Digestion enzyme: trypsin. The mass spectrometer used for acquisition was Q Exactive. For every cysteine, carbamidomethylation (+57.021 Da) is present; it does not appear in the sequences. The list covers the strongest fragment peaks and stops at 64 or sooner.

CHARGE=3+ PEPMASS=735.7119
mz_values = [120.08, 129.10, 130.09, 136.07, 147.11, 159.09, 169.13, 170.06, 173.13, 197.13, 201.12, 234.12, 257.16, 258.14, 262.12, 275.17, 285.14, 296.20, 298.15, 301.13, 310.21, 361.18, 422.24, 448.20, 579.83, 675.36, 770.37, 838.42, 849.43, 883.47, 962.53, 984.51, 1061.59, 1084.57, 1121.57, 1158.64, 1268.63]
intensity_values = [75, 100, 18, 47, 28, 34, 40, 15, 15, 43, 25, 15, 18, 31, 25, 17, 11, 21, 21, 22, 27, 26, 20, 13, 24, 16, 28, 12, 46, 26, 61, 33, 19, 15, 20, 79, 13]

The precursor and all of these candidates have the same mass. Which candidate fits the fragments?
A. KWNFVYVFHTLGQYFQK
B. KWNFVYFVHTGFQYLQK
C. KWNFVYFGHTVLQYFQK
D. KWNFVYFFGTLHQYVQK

A = KWNFVYVFHTLGQYFQK. Compare the matched b and y ions: 11 for A, 8 for B, 5 for C and 4 for D.

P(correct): 0.99
Peaks accounted for: 129.10 is y1-H2O+, 120.08 is Imm-F, 136.07 is Imm-Y, 159.09 is Imm-W, 984.51 is y8+, 258.14 is y2-NH3+, 147.11 is y1+, 770.37 is y6+, 361.18 is internal NFV, 883.47 is y7+, 262.12 is internal NF, 301.13 is internal WN, 298.15 is b2-NH3+, 422.24 is y3+, 1121.57 is y9+, 257.16 is y2-H2O+, 130.09 is y1-NH3+, 275.17 is y2+, 675.36 is b5+, 234.12 is internal NF-CO, 1084.57 is b8+, 448.20 is internal WNF, 1268.63 is y10+, 838.42 is b6+